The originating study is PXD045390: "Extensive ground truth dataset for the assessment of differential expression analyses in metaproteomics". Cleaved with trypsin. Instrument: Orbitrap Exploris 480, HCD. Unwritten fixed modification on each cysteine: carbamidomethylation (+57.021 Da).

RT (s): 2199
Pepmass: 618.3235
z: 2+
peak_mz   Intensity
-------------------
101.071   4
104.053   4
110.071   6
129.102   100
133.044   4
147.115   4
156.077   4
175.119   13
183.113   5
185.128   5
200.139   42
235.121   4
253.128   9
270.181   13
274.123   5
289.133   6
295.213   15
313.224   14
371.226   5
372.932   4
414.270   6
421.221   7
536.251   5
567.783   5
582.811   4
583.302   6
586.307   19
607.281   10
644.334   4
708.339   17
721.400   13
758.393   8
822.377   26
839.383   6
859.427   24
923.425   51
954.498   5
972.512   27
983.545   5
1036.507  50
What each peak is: y1 at 175.119, y3 at 421.221, y4 at 536.251, y5 at 607.281, y6 at 708.339, y7 at 822.377, y8 at 923.425, y9 at 1036.507, y10^2+ at 582.811, b2 at 200.139, b3 at 313.224, b4 at 414.270, y6-CH4SO at 644.334, y8-CH4SO at 859.427, y9-CH4SO at 972.512, b2-NH3 at 183.113, b3-H2O at 295.213, imm(M) at 104.053
Proposed sequence: AKLTNTADM[Oxidation]VR
ID confidence: very strong
Alternative assignments: n/a
Modifications: oxidation on M9; Calculated monoisotopic mass: 1234.6340 Da; Precursor error: -1.2 ppm; Backbone bonds with an ion: 9 of 10; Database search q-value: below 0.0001; Protein match: Ribonucleoside-diphosphate reductase subunit beta (nrdF, Q1MBD6)